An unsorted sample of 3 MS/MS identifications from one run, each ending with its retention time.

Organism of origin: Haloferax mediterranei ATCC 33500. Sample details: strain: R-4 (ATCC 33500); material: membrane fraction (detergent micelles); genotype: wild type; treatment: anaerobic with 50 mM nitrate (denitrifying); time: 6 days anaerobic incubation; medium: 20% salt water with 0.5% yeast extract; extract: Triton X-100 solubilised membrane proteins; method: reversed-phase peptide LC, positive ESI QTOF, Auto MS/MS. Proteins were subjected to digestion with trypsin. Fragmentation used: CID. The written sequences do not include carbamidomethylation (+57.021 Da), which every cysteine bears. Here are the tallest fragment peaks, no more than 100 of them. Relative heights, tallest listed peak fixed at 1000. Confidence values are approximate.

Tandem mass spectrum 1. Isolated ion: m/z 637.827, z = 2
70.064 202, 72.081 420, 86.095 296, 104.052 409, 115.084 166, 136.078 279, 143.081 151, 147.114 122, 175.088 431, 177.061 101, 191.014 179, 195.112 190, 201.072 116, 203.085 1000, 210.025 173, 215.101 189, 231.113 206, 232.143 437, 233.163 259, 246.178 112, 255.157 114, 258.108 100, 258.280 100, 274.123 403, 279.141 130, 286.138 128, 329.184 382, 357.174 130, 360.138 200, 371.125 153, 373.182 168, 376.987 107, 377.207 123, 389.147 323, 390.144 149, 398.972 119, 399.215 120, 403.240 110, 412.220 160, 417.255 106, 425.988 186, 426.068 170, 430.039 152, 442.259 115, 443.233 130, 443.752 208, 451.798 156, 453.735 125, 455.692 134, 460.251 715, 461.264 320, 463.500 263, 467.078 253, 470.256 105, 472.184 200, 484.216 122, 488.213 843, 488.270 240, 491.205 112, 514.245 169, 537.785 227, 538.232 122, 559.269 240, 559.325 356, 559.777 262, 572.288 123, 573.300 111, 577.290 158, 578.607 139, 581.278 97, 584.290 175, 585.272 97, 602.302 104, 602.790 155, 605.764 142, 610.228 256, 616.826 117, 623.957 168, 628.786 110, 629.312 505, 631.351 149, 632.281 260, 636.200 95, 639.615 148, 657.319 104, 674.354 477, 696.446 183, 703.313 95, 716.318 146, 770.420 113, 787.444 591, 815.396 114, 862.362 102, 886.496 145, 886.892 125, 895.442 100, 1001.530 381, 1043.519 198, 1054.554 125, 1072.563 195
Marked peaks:
mz,ion
72.081,imm. V
86.095,imm. L/I
104.052,imm. M
115.084,AA-CO internal
143.081,AA internal
175.088,a2
203.085,b2
215.101,DV internal
232.143,y2
258.108,AAD internal
274.123,b3
286.138,ADV internal
357.174,AADV internal
389.147,b4
403.240,y3
443.233,y4-NH3
443.752,y8^2
460.251,y4
488.213,b5
559.325,y5
629.312,precursor-NH3^2
657.319,y6-NH3
674.354,y6
716.318,b7
770.420,y7-NH3
787.444,y7
815.396,b8
886.496,y8
1001.530,y9
1043.519,b10
1054.554,y10-H2O
1072.563,y10
Proposed peptide: MAADVLDVGK[Carbamyl]GR (prob. 90%)
Recorded at 53.6 min

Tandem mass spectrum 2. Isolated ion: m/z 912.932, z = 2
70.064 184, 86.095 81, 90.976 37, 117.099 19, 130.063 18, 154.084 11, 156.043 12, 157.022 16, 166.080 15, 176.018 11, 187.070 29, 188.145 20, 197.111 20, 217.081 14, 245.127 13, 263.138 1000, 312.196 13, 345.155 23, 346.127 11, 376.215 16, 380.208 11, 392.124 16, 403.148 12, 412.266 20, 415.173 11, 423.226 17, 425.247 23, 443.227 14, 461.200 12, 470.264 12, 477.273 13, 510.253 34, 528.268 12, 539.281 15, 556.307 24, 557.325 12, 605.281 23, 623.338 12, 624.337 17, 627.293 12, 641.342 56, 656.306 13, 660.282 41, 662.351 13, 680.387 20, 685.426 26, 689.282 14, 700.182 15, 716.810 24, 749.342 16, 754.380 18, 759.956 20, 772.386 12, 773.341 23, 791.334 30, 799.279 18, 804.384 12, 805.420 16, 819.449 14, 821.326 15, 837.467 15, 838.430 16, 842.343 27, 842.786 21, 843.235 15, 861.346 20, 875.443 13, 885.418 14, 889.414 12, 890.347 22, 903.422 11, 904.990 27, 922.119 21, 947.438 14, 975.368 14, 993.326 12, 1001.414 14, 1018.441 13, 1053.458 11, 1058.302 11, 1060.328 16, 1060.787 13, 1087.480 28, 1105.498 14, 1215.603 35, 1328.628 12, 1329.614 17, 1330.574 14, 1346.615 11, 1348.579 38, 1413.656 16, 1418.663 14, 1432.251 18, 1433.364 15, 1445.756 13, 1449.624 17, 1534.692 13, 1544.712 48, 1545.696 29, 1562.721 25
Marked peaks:
mz,ion
70.064,imm. P
86.095,imm. L/I
217.081,b2
245.127,y2-H2O
263.138,y2
345.155,GWT internal
376.215,y3
415.173,b4
477.273,y4
510.253,b5-H2O
528.268,b5
623.338,b6-H2O
641.342,b6
754.380,b7-H2O
772.386,b7
885.418,b8-H2O
903.422,b8
1018.441,b9
1053.458,y9
1087.480,b10-H2O
1105.498,b10
1330.574,b12-H2O
1348.579,b12
1449.624,b13
1544.712,b14-H2O
1562.721,b14
Proposed peptide: SEPTLLMMDSGWTIPF (prob. 99%)
Recorded at 127.9 min

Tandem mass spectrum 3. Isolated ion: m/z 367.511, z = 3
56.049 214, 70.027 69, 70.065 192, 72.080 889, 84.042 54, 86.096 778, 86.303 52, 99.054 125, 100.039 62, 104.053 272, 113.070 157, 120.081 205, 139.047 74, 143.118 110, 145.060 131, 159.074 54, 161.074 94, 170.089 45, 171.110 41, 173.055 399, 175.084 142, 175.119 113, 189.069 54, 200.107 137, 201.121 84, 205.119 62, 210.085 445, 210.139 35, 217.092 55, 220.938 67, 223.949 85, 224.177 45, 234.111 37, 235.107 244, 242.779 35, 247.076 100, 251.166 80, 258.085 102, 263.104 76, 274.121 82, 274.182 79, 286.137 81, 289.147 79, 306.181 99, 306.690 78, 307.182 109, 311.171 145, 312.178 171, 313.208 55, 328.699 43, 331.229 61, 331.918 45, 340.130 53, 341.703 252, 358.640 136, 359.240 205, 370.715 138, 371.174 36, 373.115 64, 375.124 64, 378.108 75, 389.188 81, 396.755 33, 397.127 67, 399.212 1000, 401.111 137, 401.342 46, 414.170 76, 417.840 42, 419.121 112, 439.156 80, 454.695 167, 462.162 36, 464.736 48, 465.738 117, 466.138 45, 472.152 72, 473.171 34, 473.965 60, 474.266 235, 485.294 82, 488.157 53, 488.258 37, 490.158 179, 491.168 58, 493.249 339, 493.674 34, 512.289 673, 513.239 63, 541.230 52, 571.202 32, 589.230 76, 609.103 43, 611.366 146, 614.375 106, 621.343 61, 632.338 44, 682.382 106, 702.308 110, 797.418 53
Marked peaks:
mz,ion
72.080,imm. V
86.096,imm. L/I
104.053,imm. M
143.118,AV-CO internal
145.060,a2
161.074,GM-CO internal
171.110,AV internal
173.055,b2
175.119,y1
189.069,GM internal
200.107,y3^2
201.121,IS internal
247.076,MD internal
286.137,DAV internal
306.181,y5^2
312.178,y2
341.703,y6^2
399.212,y3
401.111,b4-H2O
419.121,b4
454.695,b9-H2O^2
462.162,a5
464.736,y8^2
472.152,b5-H2O
490.158,b5
493.249,y9^2
512.289,y4
589.230,b6
611.366,y5
702.308,b7
797.418,y7
Proposed peptide: N[Deamidated]GMDAVISHR (prob. 99%)
Recorded at 37.0 min